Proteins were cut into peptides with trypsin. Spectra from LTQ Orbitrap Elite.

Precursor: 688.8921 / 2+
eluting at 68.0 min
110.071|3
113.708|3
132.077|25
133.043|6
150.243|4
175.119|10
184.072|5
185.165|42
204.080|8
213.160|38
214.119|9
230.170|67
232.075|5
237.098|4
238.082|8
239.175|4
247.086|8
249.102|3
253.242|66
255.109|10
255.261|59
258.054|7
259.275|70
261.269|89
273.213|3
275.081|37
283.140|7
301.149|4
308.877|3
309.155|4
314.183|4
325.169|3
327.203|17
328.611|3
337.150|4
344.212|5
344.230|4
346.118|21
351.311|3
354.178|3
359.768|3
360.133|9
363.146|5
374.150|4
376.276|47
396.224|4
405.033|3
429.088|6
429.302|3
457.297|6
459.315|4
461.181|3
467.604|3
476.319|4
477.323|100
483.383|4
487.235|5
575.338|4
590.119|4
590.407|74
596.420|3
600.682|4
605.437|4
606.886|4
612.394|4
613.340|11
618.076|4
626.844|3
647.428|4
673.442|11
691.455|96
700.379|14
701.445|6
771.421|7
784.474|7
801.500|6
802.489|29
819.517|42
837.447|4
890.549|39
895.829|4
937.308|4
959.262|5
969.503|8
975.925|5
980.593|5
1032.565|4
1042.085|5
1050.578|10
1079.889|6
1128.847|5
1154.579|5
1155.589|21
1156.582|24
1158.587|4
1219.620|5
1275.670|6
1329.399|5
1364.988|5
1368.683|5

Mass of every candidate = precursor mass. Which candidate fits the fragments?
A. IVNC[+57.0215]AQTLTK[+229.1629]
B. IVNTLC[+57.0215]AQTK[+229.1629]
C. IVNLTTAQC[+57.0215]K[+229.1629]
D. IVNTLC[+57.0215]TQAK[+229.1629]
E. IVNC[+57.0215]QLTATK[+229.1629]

IVNC[+57.0215]AQTLTK[+229.1629], listed as A. For the b and y ions, the match counts are 10 for A, 5 for B, 4 for C, 4 for D and 7 for E.

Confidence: very high
Fragment annotation:
477.323	y2
691.455	y4
590.407	y3
230.170	intact tag
376.276	y1
819.517	y5
185.165	a2
890.549	y6
213.160	b2
802.489	y5-NH3
346.118	internal-NC[+57.0215]A
327.203	b3
673.442	y4-H2O
1050.578	y7
360.133	internal-C[+57.0215]AQ
283.140	internal-AQT-H2O
801.500	y5-H2O
133.043	C(cam) immonium
487.235	b4
301.149	internal-AQT
1032.565	y7-H2O
374.150	internal-VNC[+57.0215]
459.315	y2-H2O
461.181	internal-C[+57.0215]AQT